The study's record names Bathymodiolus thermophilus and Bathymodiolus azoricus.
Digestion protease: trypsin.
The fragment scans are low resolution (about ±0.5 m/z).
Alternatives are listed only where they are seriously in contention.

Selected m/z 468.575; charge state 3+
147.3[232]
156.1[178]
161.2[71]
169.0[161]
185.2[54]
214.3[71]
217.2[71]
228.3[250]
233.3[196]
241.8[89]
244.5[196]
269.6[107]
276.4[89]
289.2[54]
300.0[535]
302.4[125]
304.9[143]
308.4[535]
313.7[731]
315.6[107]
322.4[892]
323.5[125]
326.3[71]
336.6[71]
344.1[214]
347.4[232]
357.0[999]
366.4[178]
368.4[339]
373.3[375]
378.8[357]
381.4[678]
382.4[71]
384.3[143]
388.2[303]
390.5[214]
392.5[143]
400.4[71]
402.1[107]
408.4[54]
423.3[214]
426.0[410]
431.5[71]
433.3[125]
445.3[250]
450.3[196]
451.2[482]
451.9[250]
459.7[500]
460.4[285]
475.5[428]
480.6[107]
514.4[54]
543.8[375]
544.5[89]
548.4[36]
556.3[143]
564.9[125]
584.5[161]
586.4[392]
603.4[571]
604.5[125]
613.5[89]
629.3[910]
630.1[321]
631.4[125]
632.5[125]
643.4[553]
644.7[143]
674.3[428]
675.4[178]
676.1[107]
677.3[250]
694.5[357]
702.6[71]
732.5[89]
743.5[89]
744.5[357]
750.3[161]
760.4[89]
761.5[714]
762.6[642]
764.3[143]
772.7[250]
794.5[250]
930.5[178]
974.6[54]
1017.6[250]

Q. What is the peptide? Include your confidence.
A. VKDSNVSAQQAEK
Chance of being right: 0.99

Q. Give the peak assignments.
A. {"629.3": "b12^2", "322.4": "b6^2", "761.5": "y7", "381.4": "y7^2", "603.4": "y5", "643.4": "b6", "475.5": "y4", "674.3": "y6", "228.3": "b2", "147.3": "y1", "347.4": "y3", "675.4": "y6+i", "302.4": "y5^2", "564.9": "b11^2", "604.5": "y5+i", "544.5": "b5", "326.3": "b3-17", "974.6": "y9"}

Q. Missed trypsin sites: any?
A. Missed sites: 1, after K2.